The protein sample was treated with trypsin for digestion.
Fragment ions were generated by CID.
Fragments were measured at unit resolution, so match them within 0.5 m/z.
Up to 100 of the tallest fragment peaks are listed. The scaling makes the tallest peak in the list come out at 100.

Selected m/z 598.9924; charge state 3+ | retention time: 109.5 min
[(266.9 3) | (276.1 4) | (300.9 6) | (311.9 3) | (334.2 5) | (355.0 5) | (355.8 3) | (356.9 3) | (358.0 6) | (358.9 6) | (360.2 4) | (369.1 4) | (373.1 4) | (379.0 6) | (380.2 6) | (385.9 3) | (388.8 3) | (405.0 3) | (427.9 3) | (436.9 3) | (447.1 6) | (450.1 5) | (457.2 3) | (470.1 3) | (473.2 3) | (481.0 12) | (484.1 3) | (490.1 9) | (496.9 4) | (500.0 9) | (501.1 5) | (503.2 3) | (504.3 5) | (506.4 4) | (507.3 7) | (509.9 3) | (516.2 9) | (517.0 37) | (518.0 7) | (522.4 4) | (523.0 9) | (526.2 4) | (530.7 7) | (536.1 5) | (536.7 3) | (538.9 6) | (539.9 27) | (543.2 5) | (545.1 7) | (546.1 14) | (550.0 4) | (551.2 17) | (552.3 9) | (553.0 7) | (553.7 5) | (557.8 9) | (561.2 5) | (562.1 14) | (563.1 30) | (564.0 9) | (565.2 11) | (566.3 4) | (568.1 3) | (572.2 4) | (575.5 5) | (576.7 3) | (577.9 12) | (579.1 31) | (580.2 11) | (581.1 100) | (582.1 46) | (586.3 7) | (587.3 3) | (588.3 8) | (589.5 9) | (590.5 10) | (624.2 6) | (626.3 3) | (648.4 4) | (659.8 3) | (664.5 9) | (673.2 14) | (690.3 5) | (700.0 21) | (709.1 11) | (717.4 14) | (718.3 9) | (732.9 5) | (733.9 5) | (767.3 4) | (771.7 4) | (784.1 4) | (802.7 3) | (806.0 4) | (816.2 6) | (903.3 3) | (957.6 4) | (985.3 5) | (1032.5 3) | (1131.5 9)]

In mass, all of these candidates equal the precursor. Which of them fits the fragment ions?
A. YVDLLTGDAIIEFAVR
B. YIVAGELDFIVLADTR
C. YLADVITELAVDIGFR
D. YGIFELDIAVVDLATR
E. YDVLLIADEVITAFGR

Candidate E, YDVLLIADEVITAFGR.

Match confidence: very high
Annotation: 450.1 y4, 517.0 b9++, 539.9 y10++, 551.2 y5, 664.5 y6 or b12-H2O++, 673.2 b12++, 700.0 b13-H2O++, 709.1 b13++ or y13++, 717.4 b6, 718.3 b6 isotope, 903.3 b8, 1032.5 b9, 1131.5 b10